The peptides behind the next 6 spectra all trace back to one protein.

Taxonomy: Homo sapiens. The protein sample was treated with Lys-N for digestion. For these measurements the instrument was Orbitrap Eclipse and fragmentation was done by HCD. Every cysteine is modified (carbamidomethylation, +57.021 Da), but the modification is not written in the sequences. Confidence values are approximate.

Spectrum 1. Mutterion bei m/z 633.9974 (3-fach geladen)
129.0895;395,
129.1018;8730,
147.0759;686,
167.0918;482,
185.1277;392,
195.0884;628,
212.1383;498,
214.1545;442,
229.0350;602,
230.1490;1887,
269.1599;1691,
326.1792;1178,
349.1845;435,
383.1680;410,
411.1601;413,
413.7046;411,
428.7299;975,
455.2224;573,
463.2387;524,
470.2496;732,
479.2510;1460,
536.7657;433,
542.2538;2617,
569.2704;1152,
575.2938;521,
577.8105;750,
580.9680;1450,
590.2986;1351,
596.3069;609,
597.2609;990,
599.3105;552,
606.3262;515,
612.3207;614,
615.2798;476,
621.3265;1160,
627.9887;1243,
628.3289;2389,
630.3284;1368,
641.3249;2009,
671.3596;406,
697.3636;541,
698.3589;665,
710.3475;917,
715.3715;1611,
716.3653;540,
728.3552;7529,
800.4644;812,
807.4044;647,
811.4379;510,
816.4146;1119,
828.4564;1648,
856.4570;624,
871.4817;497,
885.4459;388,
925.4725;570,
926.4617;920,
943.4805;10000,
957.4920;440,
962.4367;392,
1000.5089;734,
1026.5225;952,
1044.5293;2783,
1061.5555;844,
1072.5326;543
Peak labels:
- y2 +HL, 269.1599
- y3 +G, 326.1792
- y4 +E, 455.2224
- y5 +S, 542.2538
- y6 +V, 641.3249
- y7 +S, 728.3552
- y8 +K, 856.4570
- y8^2, 428.7299
- y9 +T, 957.4920
- y9^2, 479.2510
- y10 +D, 1072.5326
- y10^2, 536.7657
- b5, 628.3289
- b6 +S, 715.3715
- b7 +L, 828.4564
- b8 +D, 943.4805
- b9 +T, 1044.5293
- b11^2 +KS, 630.3284
- b15^2, 816.4146
- y7-18, 710.3475
- y9-18^2, 470.2496
- b6-18, 697.3636
- b6-18^2, 349.1845
- b7-17, 811.4379
- b8-18, 925.4725
- b8-17, 926.4617
- b8-18^2, 463.2387
- b9-18, 1026.5225
- b10-18^2, 577.8105
- b11-18^2, 621.3265
- b12-17^2, 671.3596
- b15-18^2, 807.4044
- a2, 214.1545
- a7, 800.4644
- parent-18^3, 627.9887
- int GH-28, 167.0918
- int GH, 195.0884
- int TK-18, 212.1383
- int TK, 230.1490
- int SEGH, 411.1601
Best match: QIRETSLDTKSVSEGHL
Estimated confidence: 99%

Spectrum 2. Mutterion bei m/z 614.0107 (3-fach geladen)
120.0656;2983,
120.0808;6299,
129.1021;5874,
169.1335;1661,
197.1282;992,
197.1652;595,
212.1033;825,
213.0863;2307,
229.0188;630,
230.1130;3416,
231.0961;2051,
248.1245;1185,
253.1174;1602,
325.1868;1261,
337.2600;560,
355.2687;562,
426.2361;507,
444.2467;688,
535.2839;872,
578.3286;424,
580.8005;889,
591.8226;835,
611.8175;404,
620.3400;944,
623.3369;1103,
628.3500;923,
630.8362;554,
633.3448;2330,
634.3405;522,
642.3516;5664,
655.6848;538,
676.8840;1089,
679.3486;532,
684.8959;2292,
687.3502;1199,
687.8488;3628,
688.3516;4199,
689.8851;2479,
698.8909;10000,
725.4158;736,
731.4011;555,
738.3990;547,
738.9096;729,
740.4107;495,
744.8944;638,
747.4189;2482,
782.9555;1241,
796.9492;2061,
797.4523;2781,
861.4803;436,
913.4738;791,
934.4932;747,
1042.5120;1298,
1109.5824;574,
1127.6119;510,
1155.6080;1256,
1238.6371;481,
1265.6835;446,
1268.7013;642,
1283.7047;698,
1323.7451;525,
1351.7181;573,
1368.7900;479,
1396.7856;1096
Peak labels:
- y1 +T, 120.0656
- y2 +Q, 248.1245
- y4 +PV, 444.2467
- b3 +KLL, 355.2687
- b8, 913.4738
- b9^2 +R, 535.2839
- b10^2 +I, 591.8226
- b11 +T, 1283.7047
- b11^2, 642.3516
- b12 +I, 1396.7856
- b12^2, 698.8909
- b13^2 +P, 747.4189
- b14^2 +V, 796.9492
- y2-18, 230.1130
- y2-17, 231.0961
- y4-18, 426.2361
- b3-18, 337.2600
- b3-18^2, 169.1335
- b11-18, 1265.6835
- b11-18^2, 633.3448
- b12-18^2, 689.8851
- b13-17^2, 738.9096
- a12, 1368.7900
- int PV, 197.1282
- int PVQ, 325.1868
- b14^2 iso1, 797.4523
Best match: KLLEGEENRITIPVQT
Estimated confidence: 99%

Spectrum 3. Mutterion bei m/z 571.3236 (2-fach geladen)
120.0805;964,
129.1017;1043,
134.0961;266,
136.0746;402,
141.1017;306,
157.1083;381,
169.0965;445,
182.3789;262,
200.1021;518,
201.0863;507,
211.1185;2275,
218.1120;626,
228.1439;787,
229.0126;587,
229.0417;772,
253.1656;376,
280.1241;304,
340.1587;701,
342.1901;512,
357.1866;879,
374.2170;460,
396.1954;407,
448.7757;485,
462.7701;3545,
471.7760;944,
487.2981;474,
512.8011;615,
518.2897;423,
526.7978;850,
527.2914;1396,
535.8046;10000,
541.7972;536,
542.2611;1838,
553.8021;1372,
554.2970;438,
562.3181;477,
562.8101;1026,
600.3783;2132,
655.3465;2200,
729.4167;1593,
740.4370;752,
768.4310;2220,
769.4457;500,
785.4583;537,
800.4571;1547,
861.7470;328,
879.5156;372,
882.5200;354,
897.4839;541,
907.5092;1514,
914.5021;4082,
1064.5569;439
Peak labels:
- y2 +QA, 218.1120
- y3 +R, 374.2170
- y4 +L, 487.2981
- y5 +L, 600.3783
- y6 +E, 729.4167
- y7 +A, 800.4571
- y8 +N, 914.5021
- y9^2 +R, 535.8046
- b2 +AR, 228.1439
- b3 +N, 342.1901
- b5 +AE, 542.2611
- b6 +L, 655.3465
- b7 +L, 768.4310
- b8^2 +R, 462.7701
- b9^2 +Q, 526.7978
- y2-18, 200.1021
- y2-17, 201.0863
- y3-17, 357.1866
- y8-17, 897.4839
- y9-17^2, 527.2914
- b2-17, 211.1185
- b4-17, 396.1954
- b8-17, 907.5092
- b9-17^2, 518.2897
- a7, 740.4370
- parent-18^2, 562.3181
- parent-17^2, 562.8101
Best match: ARNAELLRQA
Estimated confidence: 99%

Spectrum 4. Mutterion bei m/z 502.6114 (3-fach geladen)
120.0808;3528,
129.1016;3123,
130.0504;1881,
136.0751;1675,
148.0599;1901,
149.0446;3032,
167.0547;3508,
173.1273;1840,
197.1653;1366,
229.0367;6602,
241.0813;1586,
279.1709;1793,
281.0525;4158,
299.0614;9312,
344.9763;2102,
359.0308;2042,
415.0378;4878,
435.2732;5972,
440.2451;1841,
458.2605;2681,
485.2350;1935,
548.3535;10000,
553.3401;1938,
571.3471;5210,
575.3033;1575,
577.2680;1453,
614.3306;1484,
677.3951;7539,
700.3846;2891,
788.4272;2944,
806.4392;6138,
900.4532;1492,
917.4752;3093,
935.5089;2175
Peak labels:
- y2 +FL, 279.1709
- y3 +R, 435.2732
- y4 +I, 548.3535
- y5 +E, 677.3951
- y6 +E, 806.4392
- b4, 458.2605
- b5 +L, 571.3471
- b6 +E, 700.3846
- b10^2, 614.3306
- y6-18, 788.4272
- y7-18, 917.4752
- b4-18, 440.2451
- b5-18, 553.3401
- imm(F), 120.0808
Best match: KIESLEEEIRFL
Estimated confidence: 99%

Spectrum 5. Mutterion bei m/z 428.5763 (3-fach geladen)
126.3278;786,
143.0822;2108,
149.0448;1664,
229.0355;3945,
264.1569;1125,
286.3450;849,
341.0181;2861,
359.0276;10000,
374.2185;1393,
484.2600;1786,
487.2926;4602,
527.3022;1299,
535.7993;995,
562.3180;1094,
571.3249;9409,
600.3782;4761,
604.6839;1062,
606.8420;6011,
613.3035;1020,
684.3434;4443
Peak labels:
- y3 +RQA, 374.2185
- y4 +L, 487.2926
- y5 +L, 600.3782
- y9^2, 535.7993
- y10^2 +A, 571.3249
- y11^2 +A, 606.8420
- b2 +AA, 143.0822
- b5 +ARN, 484.2600
- b7 +AE, 684.3434
- y9-17^2, 527.3022
- y10-18^2, 562.3180
Best match: AAARNAELLRQA
Estimated confidence: 99%

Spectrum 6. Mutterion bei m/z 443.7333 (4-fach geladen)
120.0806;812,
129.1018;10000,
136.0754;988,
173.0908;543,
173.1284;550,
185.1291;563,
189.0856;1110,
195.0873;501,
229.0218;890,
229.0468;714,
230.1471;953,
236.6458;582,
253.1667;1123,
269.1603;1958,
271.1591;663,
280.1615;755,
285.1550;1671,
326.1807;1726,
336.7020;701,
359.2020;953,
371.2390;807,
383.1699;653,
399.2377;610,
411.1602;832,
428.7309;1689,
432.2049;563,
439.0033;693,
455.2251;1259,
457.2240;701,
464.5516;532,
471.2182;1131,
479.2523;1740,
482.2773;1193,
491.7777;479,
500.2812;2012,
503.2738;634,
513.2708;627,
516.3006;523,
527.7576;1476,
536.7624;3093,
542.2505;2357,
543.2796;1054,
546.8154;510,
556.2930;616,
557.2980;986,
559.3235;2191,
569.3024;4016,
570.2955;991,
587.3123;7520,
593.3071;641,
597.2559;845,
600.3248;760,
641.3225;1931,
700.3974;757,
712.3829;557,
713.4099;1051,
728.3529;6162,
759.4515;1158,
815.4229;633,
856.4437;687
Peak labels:
- y2 +HL, 269.1603
- y3 +G, 326.1807
- y4 +E, 455.2251
- y5 +S, 542.2505
- y6 +V, 641.3225
- y7 +S, 728.3529
- y8 +K, 856.4437
- y8^2, 428.7309
- y9^2 +T, 479.2523
- y10^2 +D, 536.7624
- y11^2 +L, 593.3071
- b3 +IRE, 399.2377
- b4 +T, 500.2812
- b5 +S, 587.3123
- b6 +L, 700.3974
- b7 +D, 815.4229
- y10-18^2, 527.7576
- b2-17, 253.1667
- b5-18, 569.3024
- b5-18^2, 285.1550
- b10-18^2, 557.2980
- a3, 371.2390
- int TS, 189.0856
- int GH, 195.0873
- int TK, 230.1471
- int SEGH, 411.1602
- int DTKS, 432.2049
Best match: IRETSLDTKSVSEGHL
Estimated confidence: 99%

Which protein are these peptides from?
Glial fibrillary acidic protein (GFAP, P14136).

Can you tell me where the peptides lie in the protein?
KIESLEEEIRFL (189-200), AAARNAELLRQA (267-278), ARNAELLRQA (269-278), KLLEGEENRITIPVQT (368-383), QIRETSLDTKSVSEGHL (388-404), IRETSLDTKSVSEGHL (389-404).

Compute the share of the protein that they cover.
Covered residues: 57/432 (13%).